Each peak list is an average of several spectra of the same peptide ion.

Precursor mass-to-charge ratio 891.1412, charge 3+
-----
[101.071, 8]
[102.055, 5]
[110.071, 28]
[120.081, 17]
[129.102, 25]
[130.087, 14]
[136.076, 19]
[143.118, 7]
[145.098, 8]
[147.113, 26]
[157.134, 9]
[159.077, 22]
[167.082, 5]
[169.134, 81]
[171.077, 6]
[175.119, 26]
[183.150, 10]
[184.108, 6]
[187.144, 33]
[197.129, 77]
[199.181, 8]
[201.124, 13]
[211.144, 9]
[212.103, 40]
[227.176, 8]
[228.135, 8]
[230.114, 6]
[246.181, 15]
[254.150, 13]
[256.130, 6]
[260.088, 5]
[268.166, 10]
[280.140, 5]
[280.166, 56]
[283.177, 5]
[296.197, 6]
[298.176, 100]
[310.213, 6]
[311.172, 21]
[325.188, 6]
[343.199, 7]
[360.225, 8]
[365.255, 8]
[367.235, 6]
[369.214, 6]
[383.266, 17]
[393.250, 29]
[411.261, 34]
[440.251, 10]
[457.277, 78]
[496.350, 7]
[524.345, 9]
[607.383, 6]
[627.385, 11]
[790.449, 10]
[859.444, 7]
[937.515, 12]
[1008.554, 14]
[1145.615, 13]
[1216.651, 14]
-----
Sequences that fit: {"PVTILTATSGDTGAAVAHAFYGLPNVK": 0.99}
Mods: none; Monoisotopic mass: 2670.4017 Da; Share of listed intensity explained: 84%; Organism: Escherichia coli; Residues whose order the peaks leave open: P1-V2, T6-V16, G22-L23
Ion assignments:
298.18 b3
169.13 a2
457.28 y4
197.13 b2
280.17 b3-H2O
212.10 internal PN
411.26 b4
393.25 b4-H2O
110.07 H immonium
147.11 y1
129.10 y1-H2O
159.08 internal TG
311.17 internal PNV
136.08 Y immonium
120.08 F immonium
383.27 a4
246.18 y2
1216.65 y11
1008.55 y9
130.09 y1-NH3
1145.62 y10
201.12 internal VT
937.52 y8
627.39 y6
440.25 y4-NH3
790.45 y7
183.15 internal LP-CO
268.17 internal GLP
211.14 internal LP
524.35 b5
227.18 internal IL
199.18 internal IL-CO
360.23 y3
496.35 a5
343.20 y3-NH3
325.19 internal LPN
230.11 internal TGA
607.38 b6-H2O
184.11 internal PN-CO
280.14 internal AHA
260.09 internal SGD

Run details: Sample from Escherichia coli. Fragmentation method: HCD.